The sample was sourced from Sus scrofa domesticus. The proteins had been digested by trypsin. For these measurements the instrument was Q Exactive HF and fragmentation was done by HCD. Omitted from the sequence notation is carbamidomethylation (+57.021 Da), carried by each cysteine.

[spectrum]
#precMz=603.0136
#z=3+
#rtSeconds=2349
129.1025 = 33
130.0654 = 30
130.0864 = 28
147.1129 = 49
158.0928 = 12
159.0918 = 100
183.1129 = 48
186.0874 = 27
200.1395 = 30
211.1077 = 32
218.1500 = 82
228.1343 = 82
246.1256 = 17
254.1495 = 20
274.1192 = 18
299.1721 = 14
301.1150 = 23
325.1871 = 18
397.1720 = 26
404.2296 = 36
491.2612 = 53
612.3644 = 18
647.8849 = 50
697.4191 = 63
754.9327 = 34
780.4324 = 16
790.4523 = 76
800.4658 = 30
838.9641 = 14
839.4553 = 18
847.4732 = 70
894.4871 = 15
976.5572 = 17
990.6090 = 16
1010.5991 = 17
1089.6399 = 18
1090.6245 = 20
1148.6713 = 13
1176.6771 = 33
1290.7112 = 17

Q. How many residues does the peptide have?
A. The peptide is 17 residues long.

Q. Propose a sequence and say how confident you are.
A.
#1 INADVAGRPLPVISWAK (very high)

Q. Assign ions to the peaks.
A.
129.1025 y1-18
130.0864 y1-17
147.1129 y1
158.0928 internal NA-28
159.0918 imm. W
186.0874 internal NA
200.1395 a2
211.1077 b2-17
218.1500 y2
228.1343 b2
246.1256 internal SW-28
274.1192 internal SW
299.1721 b3
301.1150 internal NAD
397.1720 b4-17
404.2296 y3
491.2612 y4
612.3644 y11^2+
647.8849 y12^2+
697.4191 y13^2+
754.9327 y14^2+
790.4523 y15^2+
800.4658 y7
838.9641 y16-17^2+
847.4732 y16^2+
894.4871 b9
1010.5991 y9

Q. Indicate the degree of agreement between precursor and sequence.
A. The m/z calculates to 603.0123, so the error is +2.1 ppm.